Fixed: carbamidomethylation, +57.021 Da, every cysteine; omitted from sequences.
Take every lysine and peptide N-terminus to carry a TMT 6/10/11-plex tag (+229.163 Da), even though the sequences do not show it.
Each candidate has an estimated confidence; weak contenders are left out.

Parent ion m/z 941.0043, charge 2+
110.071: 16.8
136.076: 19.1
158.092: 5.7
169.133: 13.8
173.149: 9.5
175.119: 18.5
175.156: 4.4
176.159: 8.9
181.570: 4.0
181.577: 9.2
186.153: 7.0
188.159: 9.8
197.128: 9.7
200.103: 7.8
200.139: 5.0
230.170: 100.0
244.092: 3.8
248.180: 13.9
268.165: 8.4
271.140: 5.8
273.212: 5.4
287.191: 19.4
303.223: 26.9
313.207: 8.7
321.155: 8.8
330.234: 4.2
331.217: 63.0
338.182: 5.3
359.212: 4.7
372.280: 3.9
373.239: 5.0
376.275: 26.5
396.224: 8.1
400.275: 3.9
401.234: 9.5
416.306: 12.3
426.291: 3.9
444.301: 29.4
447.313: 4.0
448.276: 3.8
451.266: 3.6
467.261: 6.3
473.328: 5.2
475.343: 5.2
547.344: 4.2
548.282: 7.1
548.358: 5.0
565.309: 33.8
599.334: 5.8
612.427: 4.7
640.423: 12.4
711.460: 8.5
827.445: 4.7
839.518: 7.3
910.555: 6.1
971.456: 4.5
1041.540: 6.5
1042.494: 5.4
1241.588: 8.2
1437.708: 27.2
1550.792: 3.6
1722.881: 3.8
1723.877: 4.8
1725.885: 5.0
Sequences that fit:
1. TLPVAQAYQDNLYR (high)
Modified residues: only the fixed ones
Calculated mass: 1879.9995 Da
Precursor mass error: -2.9 ppm
Bonds covered: 10 of 13
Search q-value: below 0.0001
Protein: Protein TANC2 (Tanc2, A2A690)
Organism: Mus musculus
Stretches of unproven order: P3-V4, Y8-D10
Peak annotations: 175.119 = y1, 338.182 = y2, 451.266 = y3, 565.309 = y4, 971.456 = y7, 1042.494 = y8, 1241.588 = y10, 1437.708 = y12, 1550.792 = y13, 331.217 = b1, 444.301 = b2, 640.423 = b4, 711.460 = b5, 839.518 = b6, 910.555 = b7, 158.092 = y1-NH3, 321.155 = y2-NH3, 548.282 = y4-NH3, 426.291 = b2-H2O, 303.223 = a1, 416.306 = a2, 612.427 = a4, 169.133 = internal PV-CO, 197.128 = internal PV, 200.103 = internal AQ, 244.092 = internal QD, 268.165 = internal PVA, 271.140 = internal AQA, 396.224 = internal PVAQ, 467.261 = internal PVAQA, 136.076 = imm. Y, 230.170 = intact tag

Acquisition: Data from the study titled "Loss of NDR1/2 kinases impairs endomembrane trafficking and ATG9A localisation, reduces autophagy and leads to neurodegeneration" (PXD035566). The material is from Mus musculus. Recorded for this sample: strain: C57BL/6J background; material: hippocampus; time: postnatal day 20; extract: total proteome (phospho-enrichment flow-through), high-pH reversed-phase fraction; tmt mix: 5 control and 5 Ndr1/2 double knockout hippocampi; fraction: high-pH fraction 4. The peptides come from proteins digested with trypsin. Acquisition: HCD on Orbitrap Eclipse.